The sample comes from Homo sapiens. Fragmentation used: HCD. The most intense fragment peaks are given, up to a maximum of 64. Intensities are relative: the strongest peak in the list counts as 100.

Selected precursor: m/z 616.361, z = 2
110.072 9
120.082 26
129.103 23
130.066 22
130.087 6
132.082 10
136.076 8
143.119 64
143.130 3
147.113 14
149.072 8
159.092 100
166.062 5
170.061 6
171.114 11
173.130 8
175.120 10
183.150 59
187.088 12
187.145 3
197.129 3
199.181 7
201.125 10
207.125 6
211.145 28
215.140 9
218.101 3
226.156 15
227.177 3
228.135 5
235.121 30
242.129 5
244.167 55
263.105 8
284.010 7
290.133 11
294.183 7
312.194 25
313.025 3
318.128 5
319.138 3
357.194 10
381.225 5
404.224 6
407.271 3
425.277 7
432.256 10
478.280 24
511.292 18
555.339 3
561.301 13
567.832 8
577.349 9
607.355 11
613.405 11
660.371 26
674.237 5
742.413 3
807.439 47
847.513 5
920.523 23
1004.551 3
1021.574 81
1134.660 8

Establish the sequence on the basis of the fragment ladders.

The precursor ion at m/z 616.361 carries charge 2+, so its neutral mass is 1230.707 Da.

Beginning at water plus a proton (19.018), read the y ions from the C-terminus:
y1 175.120: +156.102 = R
y3 432.256: +257.136 = a gap that fits A + W, or E + K, or R + T (order open)
y4 561.301: +129.045 = E
y5 660.371: +99.070 = V
y6 807.439: +147.068 = F
y7 920.523: +113.084 = L/I
y8 1021.574: +101.051 = T
y9 1134.660: +113.086 = L/I
How far from the last y ion to MH+? 97.05 = P

Here is the b series, read from the N-terminus and starting from a proton (1.007):
b2 211.145: +210.138 = a gap that fits L/I + P (order open)
b3 312.194: +101.049 = T
b4 425.277: +113.083 = L/I

So far the sequence reads PLTLFVE{257.136}R, with masses in place of the unread parts. Leu and Ile weigh the same, so both are written L.

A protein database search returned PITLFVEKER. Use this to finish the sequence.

257.136: KE, 257.138 by calculation
Whole peptide: calculated 1230.697 Da, measured 1230.707.

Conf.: secure, 99%
Peak identities: 120.08 -> immonium F, 175.12 -> y(1), 183.15 -> a(2), 187.15 -> int. IT-CO, 197.13 -> int. IT-H2O, 211.15 -> b(2), 215.14 -> int. IT, 294.18 -> b(3)-H2O, 312.19 -> b(3), 404.22 -> y(6)++, 407.27 -> b(4)-H2O, 425.28 -> b(4), 432.26 -> y(3), 511.29 -> y(8)++, 561.30 -> y(4), 567.83 -> y(9)++, 607.36 -> prec-H2O++, 660.37 -> y(5), 807.44 -> y(6), 920.52 -> y(7), 1004.55 -> y(8)-NH3, 1021.57 -> y(8), 1134.66 -> y(9)